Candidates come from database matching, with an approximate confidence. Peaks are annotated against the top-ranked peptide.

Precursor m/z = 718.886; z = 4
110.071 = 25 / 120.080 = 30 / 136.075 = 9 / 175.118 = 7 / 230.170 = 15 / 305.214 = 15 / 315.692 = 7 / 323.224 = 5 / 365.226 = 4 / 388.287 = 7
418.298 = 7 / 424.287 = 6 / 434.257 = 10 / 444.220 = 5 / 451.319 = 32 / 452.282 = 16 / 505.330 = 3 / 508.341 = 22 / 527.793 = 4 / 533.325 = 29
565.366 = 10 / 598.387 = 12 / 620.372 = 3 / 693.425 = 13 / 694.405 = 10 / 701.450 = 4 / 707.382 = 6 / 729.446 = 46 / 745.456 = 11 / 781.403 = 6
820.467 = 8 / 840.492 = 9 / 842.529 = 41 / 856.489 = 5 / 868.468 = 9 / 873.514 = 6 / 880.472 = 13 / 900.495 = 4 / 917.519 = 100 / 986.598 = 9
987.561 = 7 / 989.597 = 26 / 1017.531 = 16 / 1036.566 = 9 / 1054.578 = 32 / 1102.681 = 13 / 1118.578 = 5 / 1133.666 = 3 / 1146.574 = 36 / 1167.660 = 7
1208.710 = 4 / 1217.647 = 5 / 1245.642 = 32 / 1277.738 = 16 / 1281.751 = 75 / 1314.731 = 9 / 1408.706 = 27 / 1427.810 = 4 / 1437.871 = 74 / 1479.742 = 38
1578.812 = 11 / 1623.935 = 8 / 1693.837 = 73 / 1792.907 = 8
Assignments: 451.319 -> y1 +K[TMTpro], 508.341 -> y2 +G, 694.405 -> y4 +GE, 868.468 -> y6 +SS, 781.403 -> b4, 880.472 -> b5 +V, 1017.531 -> b6 +H, 1146.574 -> b7 +E, 1245.642 -> b8 +V, 1408.706 -> b9 +Y, 1479.742 -> b10 +A, 1578.812 -> b11 +V, 1693.837 -> b12 +D, 1792.907 -> b13 +V, 1118.578 -> b18²⁺, 1217.647 -> a8, 110.071 -> H immonium, 120.080 -> F immonium, 136.075 -> Y immonium, 305.214 -> whole tag
Peptide call: [TMTpro]-AEFEVHEVYAVDVLVSSGEGK[TMTpro]
Confidence in the match: very high, 99%
Molecular formula: C117[13C]14H204N26[15N]4O41; Monoisotopic mass: 2871.5151 Da; Bond coverage: 15 of 20; Protein: Proliferation-associated protein 2G4 (Pa2g4, P50580); Protein positions: 216-236; Organism: Mus musculus
Probably co-isolated: [TMTpro]-EVPVIFIHPLNTGLFR (3+), giving 175.118 -> y1, 533.325 -> b2, 707.382 -> y6, 729.446 -> b4, 820.467 -> y7, 842.529 -> b5, 917.519 -> y8, 989.597 -> b6, 1054.578 -> y9, 1102.681 -> b7, 1167.660 -> y10, 1314.731 -> y11, 1427.810 -> y12, 1623.935 -> y14

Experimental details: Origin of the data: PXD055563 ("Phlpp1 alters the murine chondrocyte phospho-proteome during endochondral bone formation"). Organism(s): Mus musculus. Enzymatic digestion was performed using trypsin. Acquisition was done on Orbitrap Fusion Lumos.